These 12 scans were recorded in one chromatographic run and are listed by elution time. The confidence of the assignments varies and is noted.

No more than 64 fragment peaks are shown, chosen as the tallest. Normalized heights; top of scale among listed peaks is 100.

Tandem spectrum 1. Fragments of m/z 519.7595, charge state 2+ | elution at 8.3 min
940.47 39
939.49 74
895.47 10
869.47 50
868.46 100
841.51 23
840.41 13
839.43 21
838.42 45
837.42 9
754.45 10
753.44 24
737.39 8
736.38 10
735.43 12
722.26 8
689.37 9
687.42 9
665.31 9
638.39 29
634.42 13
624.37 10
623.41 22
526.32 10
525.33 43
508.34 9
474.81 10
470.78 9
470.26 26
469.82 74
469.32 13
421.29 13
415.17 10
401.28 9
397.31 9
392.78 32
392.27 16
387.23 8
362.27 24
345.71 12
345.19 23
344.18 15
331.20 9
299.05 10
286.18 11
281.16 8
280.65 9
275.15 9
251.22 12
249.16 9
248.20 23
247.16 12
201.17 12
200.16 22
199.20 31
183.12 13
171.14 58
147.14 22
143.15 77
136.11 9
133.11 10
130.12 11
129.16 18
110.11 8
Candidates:
* VADDIYNTK (confident)
Fragment ions: y1 (147.14) | y2 (248.20) | y3 (362.27) | y4 (525.33) | y5 (638.39) | y6 (753.44) | y7 (868.46) | y8 (939.49) | y8^2 (470.26) | b2 (171.14) | b3 (286.18) | b4 (401.28) | y1-H2O (129.16) | y3-NH3 (345.19) | y6-H2O (735.43) | a2 (143.15) | immonium Y (136.11) | y4 isotope (526.32) | y6 isotope (754.45) | y7 isotope (869.47) | y8 isotope (940.47)

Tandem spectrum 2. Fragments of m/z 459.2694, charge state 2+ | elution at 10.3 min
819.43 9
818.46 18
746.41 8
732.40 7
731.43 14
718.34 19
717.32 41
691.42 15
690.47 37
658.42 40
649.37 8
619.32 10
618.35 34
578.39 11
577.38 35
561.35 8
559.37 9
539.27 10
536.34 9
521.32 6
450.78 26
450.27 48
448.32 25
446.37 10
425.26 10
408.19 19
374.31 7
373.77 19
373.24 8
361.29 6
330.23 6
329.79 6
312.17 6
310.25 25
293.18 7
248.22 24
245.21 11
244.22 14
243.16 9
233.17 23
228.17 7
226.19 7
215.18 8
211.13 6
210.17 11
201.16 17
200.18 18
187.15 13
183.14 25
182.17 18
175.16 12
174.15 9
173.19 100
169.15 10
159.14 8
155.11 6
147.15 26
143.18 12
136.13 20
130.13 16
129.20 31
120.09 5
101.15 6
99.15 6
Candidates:
* QVIESITK (confident)
Fragment ions: y1 (147.15) | y2 (248.22) | y3 (361.29) | y4 (448.32) | y5 (577.38) | y6 (690.47) | b2 (228.17) | y1-H2O (129.20) | y5-H2O (559.37) | b2-H2O (210.17) | b5-H2O (539.27) | a1 (101.15) | a2 (200.18) | precursor-H2O^2 (450.27) | y5 isotope (578.39) | y6 isotope (691.42)

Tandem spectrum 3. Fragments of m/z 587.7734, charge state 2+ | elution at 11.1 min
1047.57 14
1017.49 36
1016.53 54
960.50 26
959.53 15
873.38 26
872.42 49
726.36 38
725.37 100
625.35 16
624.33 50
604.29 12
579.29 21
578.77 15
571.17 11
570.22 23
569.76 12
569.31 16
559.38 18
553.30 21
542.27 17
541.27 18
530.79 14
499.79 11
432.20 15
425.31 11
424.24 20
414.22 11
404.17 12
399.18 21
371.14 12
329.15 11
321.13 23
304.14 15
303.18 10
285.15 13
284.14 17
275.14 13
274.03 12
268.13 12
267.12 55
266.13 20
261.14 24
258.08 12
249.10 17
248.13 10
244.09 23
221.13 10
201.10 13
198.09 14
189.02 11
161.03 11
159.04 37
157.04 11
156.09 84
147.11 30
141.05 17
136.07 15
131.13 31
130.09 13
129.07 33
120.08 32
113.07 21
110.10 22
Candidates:
* GTGSFTAEYNK (confident)
Fragment ions: y1 (147.11) | y2 (261.14) | y3 (424.24) | y4 (553.30) | y5 (624.33) | y6 (725.37) | y7 (872.42) | y8 (959.53) | y9 (1016.53) | y10^2 (559.38) | b2 (159.04) | b4 (303.18) | y1-H2O (129.07) | b2-H2O (141.05) | b3-H2O (198.09) | b5-H2O (432.20) | b7-H2O (604.29) | a2 (131.13) | a4 (275.14) | precursor-H2O^2 (578.77) | immonium F (120.08) | immonium Y (136.07) | y5 isotope (625.35) | y6 isotope (726.36) | y7 isotope (873.38) | y9 isotope (1017.49)

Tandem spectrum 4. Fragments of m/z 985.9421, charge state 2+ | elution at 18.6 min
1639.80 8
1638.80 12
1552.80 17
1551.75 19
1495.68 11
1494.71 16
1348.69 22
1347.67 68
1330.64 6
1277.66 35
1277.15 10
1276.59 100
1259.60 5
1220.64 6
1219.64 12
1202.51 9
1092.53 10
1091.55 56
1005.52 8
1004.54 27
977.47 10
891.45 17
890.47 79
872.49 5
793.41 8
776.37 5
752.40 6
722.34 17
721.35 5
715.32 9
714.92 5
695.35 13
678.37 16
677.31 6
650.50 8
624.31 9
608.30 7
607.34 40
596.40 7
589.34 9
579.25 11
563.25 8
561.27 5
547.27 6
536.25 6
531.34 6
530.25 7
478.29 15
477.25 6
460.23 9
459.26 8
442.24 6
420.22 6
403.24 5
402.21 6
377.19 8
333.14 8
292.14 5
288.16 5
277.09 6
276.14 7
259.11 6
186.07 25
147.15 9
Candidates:
* ANFSGFAGQSNPADETTEK (confident)
Fragment ions: y1 (147.15) | y2 (276.14) | y3 (377.19) | y4 (478.29) | y5 (607.34) | y6 (722.34) | y7 (793.41) | y8 (890.47) | y9 (1004.54) | y10 (1091.55) | y11 (1219.64) | y12 (1276.59) | y13 (1347.67) | y14 (1494.71) | y15 (1551.75) | y16 (1638.80) | b2 (186.07) | b3 (333.14) | b4 (420.22) | b5 (477.25) | b6 (624.31) | b7 (695.35) | b8 (752.40) | y2-NH3 (259.11) | y5-H2O (589.34) | y8-H2O (872.49) | y11-NH3 (1202.51) | y12-NH3 (1259.60) | y13-NH3 (1330.64) | b4-H2O (402.21) | b5-H2O (459.26) | b5-NH3 (460.23) | b7-H2O (677.31) | b7-NH3 (678.37) | a6 (596.40) | y5 isotope (608.30) | y8 isotope (891.45) | y9 isotope (1005.52) | y10 isotope (1092.53) | y11 isotope (1220.64) | y13 isotope (1348.69) | y14 isotope (1495.68) | y15 isotope (1552.80) | y16 isotope (1639.80)

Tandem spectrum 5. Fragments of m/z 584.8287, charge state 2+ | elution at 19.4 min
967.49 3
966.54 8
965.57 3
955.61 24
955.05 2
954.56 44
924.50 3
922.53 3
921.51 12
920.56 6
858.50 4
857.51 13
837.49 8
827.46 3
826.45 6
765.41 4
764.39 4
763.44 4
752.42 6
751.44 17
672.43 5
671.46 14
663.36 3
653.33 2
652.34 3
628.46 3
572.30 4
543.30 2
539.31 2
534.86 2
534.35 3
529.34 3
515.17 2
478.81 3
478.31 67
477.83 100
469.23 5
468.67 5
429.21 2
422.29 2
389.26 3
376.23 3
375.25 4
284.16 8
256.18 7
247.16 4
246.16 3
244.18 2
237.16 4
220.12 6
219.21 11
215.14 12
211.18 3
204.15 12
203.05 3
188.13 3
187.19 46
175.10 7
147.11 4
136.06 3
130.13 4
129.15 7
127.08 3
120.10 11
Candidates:
* TLPWVRPDGK (confident)
Fragment ions: y1 (147.11) | y2 (204.15) | y5 (572.30) | y6 (671.46) | y7 (857.51) | y8 (954.56) | y8^2 (477.83) | y9^2 (534.35) | b2 (215.14) | b8 (965.57) | y1-H2O (129.15) | a2 (187.19) | a3 (284.16) | y6 isotope (672.43) | y7 isotope (858.50)

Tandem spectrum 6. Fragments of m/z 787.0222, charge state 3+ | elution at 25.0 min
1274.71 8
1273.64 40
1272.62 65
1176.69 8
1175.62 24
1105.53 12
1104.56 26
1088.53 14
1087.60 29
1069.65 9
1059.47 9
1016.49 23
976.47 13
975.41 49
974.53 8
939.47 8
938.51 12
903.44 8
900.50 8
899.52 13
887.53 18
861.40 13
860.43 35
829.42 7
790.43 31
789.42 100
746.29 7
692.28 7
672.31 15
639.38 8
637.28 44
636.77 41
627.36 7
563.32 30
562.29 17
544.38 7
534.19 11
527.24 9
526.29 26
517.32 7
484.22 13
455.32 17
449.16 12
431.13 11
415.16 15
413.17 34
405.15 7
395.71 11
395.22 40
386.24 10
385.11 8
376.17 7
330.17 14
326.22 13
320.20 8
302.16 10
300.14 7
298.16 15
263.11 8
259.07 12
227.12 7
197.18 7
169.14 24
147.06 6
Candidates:
* FDGELPVEEAPAEDAPESAEEK (confident)
Fragment ions: y1 (147.06) | y3 (405.15) | y5 (563.32) | y6 (692.28) | y7 (789.42) | y7^2 (395.22) | y8 (860.43) | y9 (975.41) | y10 (1104.56) | y11 (1175.62) | y12 (1272.62) | y12^2 (637.28) | y13^2 (672.31) | b2 (263.11) | b3 (320.20) | b4 (449.16) | b5 (562.29) | b6^2 (330.17) | b8 (887.53) | b9 (1016.49) | b10 (1087.60) | b3-H2O (302.16) | b4-H2O or y8^2 (431.13) | y7 isotope (790.43) | y8 isotope (861.40) | y9 isotope (976.47) | b10 isotope (1088.53) | y10 isotope (1105.53) | y11 isotope (1176.69) | y12 isotope (1273.64)

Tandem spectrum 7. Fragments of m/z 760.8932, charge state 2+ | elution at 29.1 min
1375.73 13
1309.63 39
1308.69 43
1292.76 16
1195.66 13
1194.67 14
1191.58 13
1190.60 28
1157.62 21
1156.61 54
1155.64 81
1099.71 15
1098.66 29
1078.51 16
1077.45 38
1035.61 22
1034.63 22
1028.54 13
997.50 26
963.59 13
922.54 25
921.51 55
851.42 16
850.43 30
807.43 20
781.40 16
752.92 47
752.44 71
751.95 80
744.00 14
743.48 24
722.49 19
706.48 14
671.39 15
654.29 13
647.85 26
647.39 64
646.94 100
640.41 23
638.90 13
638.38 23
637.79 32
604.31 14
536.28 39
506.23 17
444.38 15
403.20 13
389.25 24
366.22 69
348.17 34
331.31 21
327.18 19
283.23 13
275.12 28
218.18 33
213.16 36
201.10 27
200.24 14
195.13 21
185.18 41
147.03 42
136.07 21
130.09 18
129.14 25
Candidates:
* EVHGTFGAYDILAK (confident)
Fragment ions: y1 (147.03) | y2 (218.18) | y3 (331.31) | y4 (444.38) | y6 (722.49) | y8 (850.43) | y9 (997.50) | y10 (1098.66) | y11 (1155.64) | y12 (1292.76) | y12^2 (646.94) | b3 (366.22) | b6 (671.39) | b10 (1077.45) | b11 (1190.60) | y1-H2O (129.14) | y2-H2O (200.24) | b3-H2O (348.17) | b5-H2O (506.23) | b8-H2O (781.40) | a2 or y2-NH3 (201.10) | precursor-H2O^2 (751.95) | immonium Y (136.07) | y8 isotope (851.42) | b10 isotope (1078.51) | y10 isotope (1099.71) | y11 isotope (1156.61) | b11 isotope (1191.58)

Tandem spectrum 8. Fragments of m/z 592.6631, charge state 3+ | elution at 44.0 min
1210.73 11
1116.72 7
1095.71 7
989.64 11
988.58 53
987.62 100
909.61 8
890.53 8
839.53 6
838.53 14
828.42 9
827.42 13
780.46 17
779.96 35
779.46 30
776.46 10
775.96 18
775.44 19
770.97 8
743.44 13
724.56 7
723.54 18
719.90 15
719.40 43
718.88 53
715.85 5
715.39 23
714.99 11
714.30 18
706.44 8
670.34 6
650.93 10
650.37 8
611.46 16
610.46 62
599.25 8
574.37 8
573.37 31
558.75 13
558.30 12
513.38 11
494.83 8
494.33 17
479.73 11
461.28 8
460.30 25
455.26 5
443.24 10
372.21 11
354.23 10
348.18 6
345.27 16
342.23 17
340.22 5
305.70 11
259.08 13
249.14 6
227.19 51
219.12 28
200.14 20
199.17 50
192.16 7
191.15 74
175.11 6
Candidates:
* AFEELAKPFGILDVAR (confident)
Fragment ions: y1 (175.11) | y3 (345.27) | y4 (460.30) | y5 (573.37) | y7 (743.44) | y8 (890.53) | y9 (987.62) | y9^2 (494.33) | y10^2 (558.75) | y13^2 (715.39) | y14^2 (779.46) | b2 (219.12) | b3 (348.18) | y4-NH3 (443.24) | a2 (191.15) | y4 isotope (461.28) | y5 isotope (574.37) | y9 isotope (988.58)

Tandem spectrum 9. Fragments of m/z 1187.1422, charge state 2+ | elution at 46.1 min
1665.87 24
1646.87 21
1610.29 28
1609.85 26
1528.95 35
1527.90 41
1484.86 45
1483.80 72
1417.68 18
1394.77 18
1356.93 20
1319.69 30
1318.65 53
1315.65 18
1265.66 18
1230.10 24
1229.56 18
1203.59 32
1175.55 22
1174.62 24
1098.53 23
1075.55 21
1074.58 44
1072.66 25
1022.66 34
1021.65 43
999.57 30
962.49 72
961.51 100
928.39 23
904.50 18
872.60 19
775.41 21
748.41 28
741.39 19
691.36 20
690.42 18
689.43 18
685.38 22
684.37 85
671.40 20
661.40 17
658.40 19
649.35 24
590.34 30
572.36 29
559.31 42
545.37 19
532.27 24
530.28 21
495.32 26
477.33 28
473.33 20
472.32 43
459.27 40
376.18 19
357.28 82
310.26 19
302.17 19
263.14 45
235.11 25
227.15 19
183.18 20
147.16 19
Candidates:
* GQILTLTYPLVGNYGVPDPEVK (fairly confident)
Fragment ions: y1 (147.16) | y4 (472.32) | y6 (684.37) | y11 (1174.62) | y14 (1483.80) | y15 (1646.87) | b5-H2O (495.32) | b8-H2O (872.60) | a10 (1072.66) | y6 isotope (685.38) | y11 isotope (1175.55) | y14 isotope (1484.86)

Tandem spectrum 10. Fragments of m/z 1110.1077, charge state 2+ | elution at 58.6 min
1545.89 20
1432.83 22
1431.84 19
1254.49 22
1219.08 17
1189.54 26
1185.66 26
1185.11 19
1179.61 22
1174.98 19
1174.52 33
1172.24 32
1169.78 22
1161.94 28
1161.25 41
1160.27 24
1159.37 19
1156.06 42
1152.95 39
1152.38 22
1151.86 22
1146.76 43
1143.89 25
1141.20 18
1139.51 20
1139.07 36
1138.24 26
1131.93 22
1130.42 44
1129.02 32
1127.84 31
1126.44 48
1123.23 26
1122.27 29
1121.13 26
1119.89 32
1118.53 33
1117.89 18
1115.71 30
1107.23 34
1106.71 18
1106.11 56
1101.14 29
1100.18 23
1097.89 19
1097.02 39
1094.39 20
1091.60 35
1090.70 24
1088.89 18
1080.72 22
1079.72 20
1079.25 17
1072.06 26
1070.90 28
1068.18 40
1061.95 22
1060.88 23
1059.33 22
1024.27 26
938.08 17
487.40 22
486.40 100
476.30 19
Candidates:
* AIDDFIINNLSQIYIPITR (tentative)
Fragment ions: y4 (486.40) | y9 (1090.70) | y12 (1431.84) | y10-H2O (1185.66) | precursor-H2O^2 (1101.14) | y4 isotope (487.40)

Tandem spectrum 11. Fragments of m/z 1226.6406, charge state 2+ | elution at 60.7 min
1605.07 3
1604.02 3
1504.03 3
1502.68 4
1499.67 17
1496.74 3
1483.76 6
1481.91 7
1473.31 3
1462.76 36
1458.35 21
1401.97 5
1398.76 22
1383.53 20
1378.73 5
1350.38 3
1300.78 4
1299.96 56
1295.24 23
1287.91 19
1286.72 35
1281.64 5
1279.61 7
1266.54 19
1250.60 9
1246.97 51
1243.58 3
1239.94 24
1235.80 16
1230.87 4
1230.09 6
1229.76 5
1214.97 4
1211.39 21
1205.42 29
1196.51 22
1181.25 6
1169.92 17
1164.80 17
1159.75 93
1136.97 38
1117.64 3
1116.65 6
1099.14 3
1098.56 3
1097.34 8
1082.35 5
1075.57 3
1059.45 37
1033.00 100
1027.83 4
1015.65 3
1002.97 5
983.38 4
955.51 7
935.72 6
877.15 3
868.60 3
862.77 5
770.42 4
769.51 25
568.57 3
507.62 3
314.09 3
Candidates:
* EQPESMFTTTALTFVPIGLLEK (fairly confident)
Fragment ions: y7 (769.51) | y8 (868.60) | y9 (1015.65) | y10 (1116.65) | y11 (1229.76) | y13 (1401.97) | y15 (1604.02) | b11-H2O (1205.42) | y7 isotope (770.42) | y10 isotope (1117.64) | y15 isotope (1605.07)

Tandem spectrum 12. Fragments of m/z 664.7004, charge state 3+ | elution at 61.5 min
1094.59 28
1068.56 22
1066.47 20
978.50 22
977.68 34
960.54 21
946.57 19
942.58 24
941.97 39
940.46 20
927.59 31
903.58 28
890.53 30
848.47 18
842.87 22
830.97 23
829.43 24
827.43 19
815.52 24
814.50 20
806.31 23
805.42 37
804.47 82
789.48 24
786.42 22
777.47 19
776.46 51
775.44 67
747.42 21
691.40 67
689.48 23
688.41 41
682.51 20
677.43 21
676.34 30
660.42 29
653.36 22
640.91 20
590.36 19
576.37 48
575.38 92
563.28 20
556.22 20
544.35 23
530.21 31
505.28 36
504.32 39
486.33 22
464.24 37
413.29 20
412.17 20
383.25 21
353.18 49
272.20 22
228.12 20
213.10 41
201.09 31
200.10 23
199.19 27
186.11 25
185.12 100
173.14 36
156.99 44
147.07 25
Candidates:
* AIVQVFEGTTGLSIAATNAK via the M+1 peak (fairly confident)
Fragment ions: y1 (147.07) | y5 (504.32) | y6 (575.38) | y7 (688.41) | y8 (775.44) | y19^2 (960.54) | b2 (185.12) | b4 (412.17) | b8-NH3 (827.43) | y7 isotope (689.48)

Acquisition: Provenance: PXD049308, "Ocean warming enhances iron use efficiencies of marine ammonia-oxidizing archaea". Sample species: Nitrosopumilus maritimus SCM1. Experimental condition: strain: SCM1; material: whole cells; medium: trace metal clean medium with 1 mM ammonia. Proteolysis was carried out with trypsin. Data were collected on Orbitrap Fusion. Fragment tolerance: 0.5 m/z.